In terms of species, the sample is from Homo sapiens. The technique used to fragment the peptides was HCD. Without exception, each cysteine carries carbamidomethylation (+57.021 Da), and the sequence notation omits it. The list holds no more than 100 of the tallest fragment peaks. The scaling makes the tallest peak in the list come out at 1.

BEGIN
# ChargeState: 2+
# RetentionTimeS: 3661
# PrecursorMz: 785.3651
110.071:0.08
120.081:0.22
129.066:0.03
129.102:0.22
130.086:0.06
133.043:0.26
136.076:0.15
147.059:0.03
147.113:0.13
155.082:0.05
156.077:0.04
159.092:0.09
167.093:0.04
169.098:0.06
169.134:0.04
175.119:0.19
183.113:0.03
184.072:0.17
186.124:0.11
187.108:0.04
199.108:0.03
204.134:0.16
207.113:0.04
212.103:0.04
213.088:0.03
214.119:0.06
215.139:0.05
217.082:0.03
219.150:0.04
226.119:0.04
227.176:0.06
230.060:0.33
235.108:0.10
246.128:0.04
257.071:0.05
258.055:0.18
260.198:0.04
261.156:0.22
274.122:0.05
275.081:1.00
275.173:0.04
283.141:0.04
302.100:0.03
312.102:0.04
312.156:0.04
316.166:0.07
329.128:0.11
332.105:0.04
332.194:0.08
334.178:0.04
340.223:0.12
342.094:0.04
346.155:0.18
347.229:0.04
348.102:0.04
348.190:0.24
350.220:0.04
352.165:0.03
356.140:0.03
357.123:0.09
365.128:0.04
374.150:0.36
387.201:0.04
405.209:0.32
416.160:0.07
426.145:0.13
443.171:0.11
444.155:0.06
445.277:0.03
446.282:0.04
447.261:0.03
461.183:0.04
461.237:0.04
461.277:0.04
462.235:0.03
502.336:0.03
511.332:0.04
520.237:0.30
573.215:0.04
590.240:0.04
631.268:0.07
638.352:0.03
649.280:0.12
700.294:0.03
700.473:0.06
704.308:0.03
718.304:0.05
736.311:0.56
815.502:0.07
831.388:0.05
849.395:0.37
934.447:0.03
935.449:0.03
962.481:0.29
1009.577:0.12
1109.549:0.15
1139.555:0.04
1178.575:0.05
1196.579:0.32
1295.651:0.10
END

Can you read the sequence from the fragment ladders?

Charge 2+ and m/z 785.3651 put the neutral mass of the precursor at 1568.716 Da.

y-ion ladder, read starting at the C-terminus, from H2O plus a proton (19.018):
y2 204.134: +185.116 = perhaps G + K (order unknown)
y3 261.156: +57.022 = G
y4 348.190: +87.034 = S
y5 405.209: +57.019 = G
y6 520.237: +115.028 = D
y7 649.280: +129.043 = E
y8 736.311: +87.031 = S
y9 849.395: +113.084 = L/I
y10 962.481: +113.086 = L/I
y11 1109.549: +147.068 = F
y12 1196.579: +87.030 = S
y13 1295.651: +99.072 = V
Last y ion to whole peptide (MH+): 274.07 = perhaps C(+57.02) + N (order unknown)

Series: b; read from: N-terminus; start: a proton (1.007):
b2 275.081: +274.074 = perhaps C(+57.02) + N (order unknown)
b3 374.150: +99.069 = V
b4 461.183: +87.033 = S

From these steps alone: (274.074 Da)VSFLLSEDGSG(185.116 Da). Each L may be isoleucine.

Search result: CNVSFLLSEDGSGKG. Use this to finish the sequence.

274.074: C[Carbamidomethyl]N, 274.074 by calculation
185.116: KG, 185.116 by calculation
The whole peptide comes to 1568.714 Da, against 1568.716 measured.

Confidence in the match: confident
Marked peaks: 275.081 = b2; 736.311 = y8; 849.395 = y9; 374.150 = b3; 405.209 = y5; 1196.579 = y12; 520.237 = y6; 962.481 = y10; 133.043 = a1; 348.190 = y4; 261.156 = y3; 120.081 = imm F; 346.155 = a3; 258.055 = b2-NH3; 204.134 = y2; 1109.549 = y11; 649.280 = y7; 186.124 = y2-H2O; 443.171 = b4-H2O; 1295.651 = y13; 235.108 = SF internal; 357.123 = b3-NH3; 316.166 = VSF-H2O internal; 631.268 = y7-H2O; 227.176 = LL internal; 444.155 = b4-NH3; 214.119 = NV internal; 257.071 = b2-H2O; 718.304 = y8-H2O; 1178.575 = y12-H2O; 831.388 = y9-H2O; 590.240 = b5-H2O; 461.183 = b4; 187.108 = y2-NH3; 461.277 = SFLL internal; 207.113 = SF-CO internal; 334.178 = VSF internal; 387.201 = y5-H2O; 704.308 = b6-NH3; 447.261 = VSFL internal; 217.082 = SE internal; 302.100 = EDG internal; 356.140 = b3-H2O